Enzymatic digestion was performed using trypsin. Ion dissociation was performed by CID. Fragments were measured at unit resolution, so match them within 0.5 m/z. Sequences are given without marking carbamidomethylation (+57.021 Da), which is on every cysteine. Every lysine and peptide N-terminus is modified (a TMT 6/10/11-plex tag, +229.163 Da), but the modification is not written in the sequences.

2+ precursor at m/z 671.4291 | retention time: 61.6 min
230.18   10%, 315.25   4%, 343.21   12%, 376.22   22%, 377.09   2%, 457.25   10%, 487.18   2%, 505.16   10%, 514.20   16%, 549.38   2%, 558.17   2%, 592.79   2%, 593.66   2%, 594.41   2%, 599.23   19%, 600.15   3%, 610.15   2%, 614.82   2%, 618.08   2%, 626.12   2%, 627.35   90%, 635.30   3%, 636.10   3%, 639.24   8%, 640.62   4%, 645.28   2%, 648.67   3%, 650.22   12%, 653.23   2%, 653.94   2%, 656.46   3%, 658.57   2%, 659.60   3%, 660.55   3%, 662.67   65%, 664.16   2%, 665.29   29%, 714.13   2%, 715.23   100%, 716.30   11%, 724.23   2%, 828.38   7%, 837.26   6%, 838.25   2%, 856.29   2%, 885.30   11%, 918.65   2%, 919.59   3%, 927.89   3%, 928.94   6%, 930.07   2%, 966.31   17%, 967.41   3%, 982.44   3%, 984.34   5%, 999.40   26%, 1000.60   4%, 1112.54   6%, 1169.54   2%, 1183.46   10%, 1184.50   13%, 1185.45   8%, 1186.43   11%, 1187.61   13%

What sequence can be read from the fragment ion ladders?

The precursor has m/z 671.4291 and charge 2+, which gives a neutral mass of 1340.844 Da.

In the y series, reading runs from the C-terminus and begins at water plus a proton (19.018):
y1 376.22: +357.20 = K(+229.16)
y2 505.16: +128.94 = E
y3 618.08: +112.92 = L/I
y4 715.23: +97.15 = P
y5 828.38: +113.15 = L/I
y6 885.30: +56.92 = G
y7 999.40: +114.10 = N
From the final y ion to the whole peptide (MH+): 342.45 = L/I with the terminal +229.16

For the b series, read from the N-terminus and start from a proton (1.007):
b1 343.21: +342.20 = L/I with the terminal +229.16
b2 457.25: +114.04 = N
b3 514.20: +56.95 = G
b4 627.35: +113.15 = L/I
b5 724.23: +96.88 = P
b6 837.26: +113.03 = L/I
b7 966.31: +129.05 = E
Subtract the last b ion from the whole peptide (MH+, less water): 357.53 = K(+229.16)

We match the spectrum to LNGLPIEK, calculated mass 1340.843 Da. Caveat: nothing in these steps tells L from I.

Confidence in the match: 99%
What each peak is:
376.22 → y1 +K
505.16 → y2 +E
618.08 → y3 +I
715.23 → y4 +P
828.38 → y5 +L
885.30 → y6 +G
999.40 → y7 +N
343.21 → b1 +L
457.25 → b2 +N
514.20 → b3 +G
627.35 → b4 +L
724.23 → b5 +P
837.26 → b6 +I
966.31 → b7 +E
982.44 → y7-17
315.25 → a1
599.23 → a4
662.67 → precursor-18(2+)
377.09 → y1 iso1
716.30 → y4 iso1
838.25 → b6 iso1
967.41 → b7 iso1
1000.60 → y7 iso1